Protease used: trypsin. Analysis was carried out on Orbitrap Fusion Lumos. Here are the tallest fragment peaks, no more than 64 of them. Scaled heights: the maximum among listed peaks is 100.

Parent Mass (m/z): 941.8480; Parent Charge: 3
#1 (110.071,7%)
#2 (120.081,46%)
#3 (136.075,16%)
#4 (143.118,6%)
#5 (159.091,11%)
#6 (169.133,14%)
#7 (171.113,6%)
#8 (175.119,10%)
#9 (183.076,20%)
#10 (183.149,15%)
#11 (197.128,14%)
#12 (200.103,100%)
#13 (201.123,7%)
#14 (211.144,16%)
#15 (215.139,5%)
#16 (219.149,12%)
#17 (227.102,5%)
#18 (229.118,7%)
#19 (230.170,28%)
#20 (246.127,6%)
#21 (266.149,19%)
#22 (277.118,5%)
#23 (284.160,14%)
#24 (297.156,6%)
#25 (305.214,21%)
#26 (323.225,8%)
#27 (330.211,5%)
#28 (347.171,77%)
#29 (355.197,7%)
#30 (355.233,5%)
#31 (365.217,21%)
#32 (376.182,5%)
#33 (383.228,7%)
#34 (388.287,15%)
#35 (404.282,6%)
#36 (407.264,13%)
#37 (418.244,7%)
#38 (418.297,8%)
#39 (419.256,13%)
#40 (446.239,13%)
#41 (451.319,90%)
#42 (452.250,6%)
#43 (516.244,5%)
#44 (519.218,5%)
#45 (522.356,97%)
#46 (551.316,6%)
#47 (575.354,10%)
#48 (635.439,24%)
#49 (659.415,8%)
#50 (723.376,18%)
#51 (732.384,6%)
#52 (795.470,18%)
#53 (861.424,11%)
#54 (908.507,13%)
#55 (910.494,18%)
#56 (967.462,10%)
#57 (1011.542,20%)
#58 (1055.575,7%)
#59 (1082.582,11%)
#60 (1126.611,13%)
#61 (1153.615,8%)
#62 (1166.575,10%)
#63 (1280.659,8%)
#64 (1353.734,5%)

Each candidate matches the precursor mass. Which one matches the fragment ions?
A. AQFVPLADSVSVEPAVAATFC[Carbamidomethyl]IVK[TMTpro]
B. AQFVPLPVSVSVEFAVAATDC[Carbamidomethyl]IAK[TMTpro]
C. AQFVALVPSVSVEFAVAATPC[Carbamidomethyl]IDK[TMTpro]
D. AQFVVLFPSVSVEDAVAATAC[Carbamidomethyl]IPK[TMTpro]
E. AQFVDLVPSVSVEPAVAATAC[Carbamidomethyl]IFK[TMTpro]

B = AQFVPLPVSVSVEFAVAATDC[Carbamidomethyl]IAK[TMTpro]. Tally of matched b and y ions: 4 for A, 12 for B, 4 for C, 4 for D and 4 for E.

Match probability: 99%
Ions assigned:
200.103: b2
522.356: y2
451.319: y1
347.171: b3
120.081: F immonium
635.439: y3
305.214: cleaved tag
1011.542: y6
183.076: b2-NH3
266.149: internal-PVS-H2O
795.470: y4
910.494: y5
211.144: internal-PL
183.149: internal-PL-CO
197.128: internal-VP
169.133: internal-VP-CO
284.160: internal-PVS
446.239: b4
407.264: internal-VPLP
1082.582: y7
1153.615: y8
201.123: internal-VE-CO
229.118: internal-VE
383.228: internal-PVSV
418.244: a4
171.113: internal-AV
143.118: internal-AV-CO
1353.734: b13
277.118: internal-EF